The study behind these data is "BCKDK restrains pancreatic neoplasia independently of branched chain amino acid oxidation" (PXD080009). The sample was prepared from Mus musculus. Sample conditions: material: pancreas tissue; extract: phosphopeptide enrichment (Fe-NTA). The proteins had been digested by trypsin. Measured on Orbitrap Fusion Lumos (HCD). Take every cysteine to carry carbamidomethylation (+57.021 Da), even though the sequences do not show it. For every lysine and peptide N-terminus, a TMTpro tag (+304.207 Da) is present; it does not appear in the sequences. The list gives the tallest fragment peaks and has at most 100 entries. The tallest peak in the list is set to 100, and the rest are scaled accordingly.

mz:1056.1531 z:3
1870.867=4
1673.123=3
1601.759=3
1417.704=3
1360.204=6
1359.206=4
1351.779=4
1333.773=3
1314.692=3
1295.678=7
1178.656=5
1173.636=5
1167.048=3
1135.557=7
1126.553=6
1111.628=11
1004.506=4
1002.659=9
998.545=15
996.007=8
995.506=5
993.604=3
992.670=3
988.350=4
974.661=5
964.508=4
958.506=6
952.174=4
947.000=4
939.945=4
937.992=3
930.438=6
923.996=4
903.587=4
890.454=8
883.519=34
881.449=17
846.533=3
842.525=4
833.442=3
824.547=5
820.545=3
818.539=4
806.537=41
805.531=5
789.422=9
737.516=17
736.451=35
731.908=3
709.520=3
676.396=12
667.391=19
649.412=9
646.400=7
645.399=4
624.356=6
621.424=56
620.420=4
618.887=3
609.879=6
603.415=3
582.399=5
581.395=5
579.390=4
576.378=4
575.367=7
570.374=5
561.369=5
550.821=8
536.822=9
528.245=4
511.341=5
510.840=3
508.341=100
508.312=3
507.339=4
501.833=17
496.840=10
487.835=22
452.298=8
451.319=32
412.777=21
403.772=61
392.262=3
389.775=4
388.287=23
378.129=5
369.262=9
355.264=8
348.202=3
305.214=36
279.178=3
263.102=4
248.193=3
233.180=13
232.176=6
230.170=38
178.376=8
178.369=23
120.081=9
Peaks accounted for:
mz,ion
451.32,y1
508.34,y2
621.42,y3
736.45,y4
883.52,y5
998.55,y6
1111.63,y7
737.52,b1
369.26,b1++
550.82,b4++
624.36,b5++
603.42,y3-H2O
1295.68,y9-H3PO4
806.54,b2-H3PO4
403.77,b2-H3PO4++
903.59,b3-H3PO4
452.30,b3-H3PO4++
1002.66,b4-H3PO4
501.83,b4-H3PO4++
575.37,b5-H3PO4++
709.52,a1
263.10,DF internal
378.13,DFD internal
120.08,imm(F)
305.21,cleaved tag
Proposed peptide: KS[Phospho]PVFS[Phospho]DEDS[Phospho]DLDFDIGK (prob. 98%)
PTMs: phosphorylation on S2, phosphorylation on S6 and phosphorylation on S10
Theoretical neutral mass: 3165.4419 Da
Source protein: U3 small nucleolar ribonucleoprotein protein MPP10 (Mphosph10, Q810V0)
Organism: Mus musculus
Order not shown by the fragments: S2-V4, S6-D11